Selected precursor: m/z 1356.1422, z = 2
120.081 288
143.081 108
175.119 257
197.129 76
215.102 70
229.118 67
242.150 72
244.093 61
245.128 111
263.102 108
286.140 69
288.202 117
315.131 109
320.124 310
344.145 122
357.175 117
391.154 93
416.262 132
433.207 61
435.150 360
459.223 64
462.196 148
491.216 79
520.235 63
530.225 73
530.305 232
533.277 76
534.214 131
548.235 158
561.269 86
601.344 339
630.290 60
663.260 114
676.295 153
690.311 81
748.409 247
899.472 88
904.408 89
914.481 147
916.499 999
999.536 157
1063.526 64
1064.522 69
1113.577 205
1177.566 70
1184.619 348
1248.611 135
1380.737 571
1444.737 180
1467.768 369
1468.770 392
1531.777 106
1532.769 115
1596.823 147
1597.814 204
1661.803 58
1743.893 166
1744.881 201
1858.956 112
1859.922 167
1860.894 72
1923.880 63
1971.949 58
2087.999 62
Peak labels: 120.081 = imm F, 143.081 = b2, 175.119 = y1, 242.150 = b3, 286.140 = int(AVD), 288.202 = y2, 320.124 = int(DGF), 344.145 = int(DLD), 357.175 = b4, 416.262 = y3, 433.207 = int(GFDL), 435.150 = int(DGFD), 491.216 = int(FDLD), 530.305 = y4, 561.269 = b6, 601.344 = y5, 676.295 = b7, 748.409 = y6, 899.472 = y8-NH3, 904.408 = b9, 916.499 = y8, 999.536 = y9-CH4SO, 1063.526 = y9, 1064.522 = y9 iso1, 1113.577 = y10-CH4SO, 1177.566 = y10, 1184.619 = y11-CH4SO, 1248.611 = y11, 1380.737 = y13-CH4SO, 1444.737 = y13, 1467.768 = y14-CH4SO, 1468.770 = y14-CH4SO iso1, 1531.777 = y14, 1532.769 = y14 iso1, 1596.823 = y15-CH4SO, 1597.814 = y15-CH4SO iso1
Best match: AAVDGFDLDFESPVANM[Oxidation]PAFANQLR [near certain]
Modified residues: oxidation on M17
Share of listed intensity explained: 73%
Cleavages seen: 18 of 24
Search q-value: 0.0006
Observed mass: 2710.270 Da
Order not fixed by the main ion series: G5-F6, L8-D9, F10-E11, P13-V14, P18-A19

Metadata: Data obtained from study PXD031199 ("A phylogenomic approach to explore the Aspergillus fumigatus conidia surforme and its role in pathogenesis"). Sample conditions: material: conidial surface peptides (trypsin shaving); medium: potato dextrose agar. The peptides come from proteins digested with trypsin. Mass spectrometer: Q Exactive HF.